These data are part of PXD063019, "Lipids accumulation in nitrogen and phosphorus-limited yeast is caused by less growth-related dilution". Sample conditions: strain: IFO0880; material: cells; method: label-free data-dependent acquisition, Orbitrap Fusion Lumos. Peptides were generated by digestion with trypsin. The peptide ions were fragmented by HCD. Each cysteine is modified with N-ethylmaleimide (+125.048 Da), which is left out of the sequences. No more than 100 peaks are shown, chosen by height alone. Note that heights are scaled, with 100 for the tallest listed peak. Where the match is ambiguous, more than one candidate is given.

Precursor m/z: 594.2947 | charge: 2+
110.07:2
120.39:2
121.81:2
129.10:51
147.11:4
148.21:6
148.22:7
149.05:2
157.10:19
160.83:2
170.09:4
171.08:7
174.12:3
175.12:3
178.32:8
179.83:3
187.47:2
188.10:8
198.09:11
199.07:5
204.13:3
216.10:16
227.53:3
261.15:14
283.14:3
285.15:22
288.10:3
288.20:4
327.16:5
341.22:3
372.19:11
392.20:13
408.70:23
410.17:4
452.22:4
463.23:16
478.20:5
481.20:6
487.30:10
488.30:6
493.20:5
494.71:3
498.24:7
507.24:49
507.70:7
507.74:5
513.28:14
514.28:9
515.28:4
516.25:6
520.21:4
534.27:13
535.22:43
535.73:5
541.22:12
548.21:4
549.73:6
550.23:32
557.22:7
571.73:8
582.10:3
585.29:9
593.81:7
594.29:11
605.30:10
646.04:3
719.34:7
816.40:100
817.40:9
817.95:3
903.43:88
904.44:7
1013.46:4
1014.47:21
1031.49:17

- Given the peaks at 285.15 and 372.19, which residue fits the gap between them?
  Between the peaks lies a gap of 87.04, matching serine (S), for which the residue mass is 87.03.

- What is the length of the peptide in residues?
  Residues: 13.

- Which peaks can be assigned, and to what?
  147.11: y1+; 204.13: y2+; 261.15: y3+; 392.20: y4+; 463.23: y5+; 534.27: y6+; 605.30: y7+; 719.34: y8+; 816.40: y9+; 408.70: y9++; 903.43: y10+; 452.22: y10++; 1031.49: y11+; 516.25: y11++; 157.10: b2+; 285.15: b3+; 372.19: b4+; 1014.47: y11-NH3+; 507.24: y11-H2O++; 129.10: a2+; 585.29: precursor-H2O++; 188.10: int. QS-CO; 198.09: int. QS-H2O; 216.10: int. QS; 283.14: int. PNA; 507.74: y11-H2O++ iso1; 817.40: y9+ iso1; 904.44: y10+ iso1

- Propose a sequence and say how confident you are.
  GVQSPNAAAMGGK (very strong)

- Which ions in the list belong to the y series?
  y1, y2, y3, y4, y5, y6, y7, y8, y9, y10 and y11.

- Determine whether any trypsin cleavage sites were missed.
  Missed sites: 0.